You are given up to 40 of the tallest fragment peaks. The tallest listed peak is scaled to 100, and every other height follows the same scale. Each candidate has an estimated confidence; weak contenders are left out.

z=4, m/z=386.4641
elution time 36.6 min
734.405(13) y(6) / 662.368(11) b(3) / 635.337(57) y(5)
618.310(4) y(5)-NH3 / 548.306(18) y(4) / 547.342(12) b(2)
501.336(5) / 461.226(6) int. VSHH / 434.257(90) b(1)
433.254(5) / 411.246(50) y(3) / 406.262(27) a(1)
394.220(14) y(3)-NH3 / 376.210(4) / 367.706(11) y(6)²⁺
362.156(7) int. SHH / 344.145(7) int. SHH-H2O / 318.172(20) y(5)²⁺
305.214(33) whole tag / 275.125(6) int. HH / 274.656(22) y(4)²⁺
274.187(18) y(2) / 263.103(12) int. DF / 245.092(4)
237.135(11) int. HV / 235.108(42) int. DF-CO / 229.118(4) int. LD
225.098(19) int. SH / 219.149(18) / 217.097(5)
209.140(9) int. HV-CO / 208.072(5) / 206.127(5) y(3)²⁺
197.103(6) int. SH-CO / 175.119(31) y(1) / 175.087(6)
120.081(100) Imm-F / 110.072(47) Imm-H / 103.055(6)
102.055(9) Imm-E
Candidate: [TMTpro]-ELDFVSHHVR [0.99]
PTMs: a TMTpro tag on the N-terminus
Theoretical neutral mass: 1541.8275 Da
Error: -0.1 ppm
Bond coverage: 9 of 9
Source protein: Nucleobindin-1 (NUCB1, Q02818)
Organism: Homo sapiens
Observed mass: 1541.827 Da
Stretches of unproven order: none

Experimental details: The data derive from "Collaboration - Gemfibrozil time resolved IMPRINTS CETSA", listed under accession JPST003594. Sampled organism(s): Homo sapiens. PC3 cells treated with gemfibrozil or DMSO, heat-challenged at several temperatures, soluble proteins digested, TMT16 labelled and pooled per temperature, fractionated offline, analysed on a Q Exactive. The sample: strain: PC3; fraction: 8. The proteins underwent trypsin digestion. Fragmentation was carried out by HCD, with Q Exactive as the instrument.